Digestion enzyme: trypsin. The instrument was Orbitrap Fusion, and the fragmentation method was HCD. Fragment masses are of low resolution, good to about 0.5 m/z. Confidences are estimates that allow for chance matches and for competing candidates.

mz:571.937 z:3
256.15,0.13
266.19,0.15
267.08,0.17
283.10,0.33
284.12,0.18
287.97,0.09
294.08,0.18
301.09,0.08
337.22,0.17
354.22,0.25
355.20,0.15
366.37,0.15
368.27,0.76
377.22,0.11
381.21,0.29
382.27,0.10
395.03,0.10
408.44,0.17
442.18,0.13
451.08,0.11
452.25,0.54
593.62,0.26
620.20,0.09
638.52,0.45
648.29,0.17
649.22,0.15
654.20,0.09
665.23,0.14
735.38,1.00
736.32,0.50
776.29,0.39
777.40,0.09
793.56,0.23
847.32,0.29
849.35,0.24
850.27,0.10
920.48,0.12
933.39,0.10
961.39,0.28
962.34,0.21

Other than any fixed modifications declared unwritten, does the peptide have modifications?
None to report.

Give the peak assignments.
m/z 283.10: b3-18
m/z 294.08: y2
m/z 301.09: b3
m/z 368.27: y6^2
m/z 381.21: y3
m/z 382.27: y3 isotope
m/z 452.25: y4
m/z 593.62: y10^2
m/z 638.52: y5
m/z 648.29: b6-18
m/z 735.38: y6
m/z 736.32: y6 isotope
m/z 847.32: b8-18
m/z 849.35: y7
m/z 850.27: y7 isotope
m/z 920.48: y8
m/z 961.39: b9-18
m/z 962.34: b9-18 isotope

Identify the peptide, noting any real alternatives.
EGNVEHQANPWASFK (prob. 99%)

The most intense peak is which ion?
m/z 735.38 = y6; the last 6 residues (PWASFK), charge 1+.

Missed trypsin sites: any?
There are none.

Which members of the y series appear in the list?
y2, y3, y4, y5, y6, y7, y8 and y10.